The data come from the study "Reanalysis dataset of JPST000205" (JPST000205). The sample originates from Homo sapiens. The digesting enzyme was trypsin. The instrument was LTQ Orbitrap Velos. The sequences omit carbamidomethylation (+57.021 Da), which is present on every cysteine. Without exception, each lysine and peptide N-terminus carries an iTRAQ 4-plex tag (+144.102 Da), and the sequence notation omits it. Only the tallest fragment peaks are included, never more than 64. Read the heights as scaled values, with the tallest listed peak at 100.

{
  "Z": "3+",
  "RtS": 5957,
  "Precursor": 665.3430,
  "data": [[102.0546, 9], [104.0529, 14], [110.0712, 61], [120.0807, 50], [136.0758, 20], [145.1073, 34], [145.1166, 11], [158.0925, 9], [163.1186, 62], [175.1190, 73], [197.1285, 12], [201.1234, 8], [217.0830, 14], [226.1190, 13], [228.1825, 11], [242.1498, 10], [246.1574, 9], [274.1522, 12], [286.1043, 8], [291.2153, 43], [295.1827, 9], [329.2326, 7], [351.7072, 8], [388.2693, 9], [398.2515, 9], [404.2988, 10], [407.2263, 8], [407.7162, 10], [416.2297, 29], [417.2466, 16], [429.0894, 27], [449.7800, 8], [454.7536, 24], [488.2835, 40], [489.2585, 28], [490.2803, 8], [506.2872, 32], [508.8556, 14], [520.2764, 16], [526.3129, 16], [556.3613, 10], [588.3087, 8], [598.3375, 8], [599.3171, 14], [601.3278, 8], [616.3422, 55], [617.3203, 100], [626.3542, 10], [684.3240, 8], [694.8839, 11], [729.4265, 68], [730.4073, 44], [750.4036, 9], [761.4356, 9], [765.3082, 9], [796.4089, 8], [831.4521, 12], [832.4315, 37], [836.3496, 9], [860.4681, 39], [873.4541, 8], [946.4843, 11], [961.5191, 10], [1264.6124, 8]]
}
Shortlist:
* ALCQITDSTMLQAIER (99%)
Mods: only the fixed ones | Theoretical neutral mass: 1993.0094 Da | Precursor error: -1.1 ppm | Cleavages seen: 13 of 15 | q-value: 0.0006 | Stretches of unproven order: A1-L2, I14-E15
Explained peaks:
m/z 617.3203: b4
m/z 175.1190: y1
m/z 729.4265: y6
m/z 616.3422: y5
m/z 730.4073: b5
m/z 488.2835: y4
m/z 860.4681: y7
m/z 489.2585: b3
m/z 417.2466: y3
m/z 104.0529: immonium M
m/z 217.0830: int(TD)
m/z 831.4521: b6
m/z 946.4843: b7
m/z 961.5191: y8
m/z 242.1498: int(QI)
m/z 158.0925: y1-NH3
m/z 102.0546: immonium E
m/z 598.3375: y5-H2O
m/z 1264.6124: y11
m/z 329.2326: b2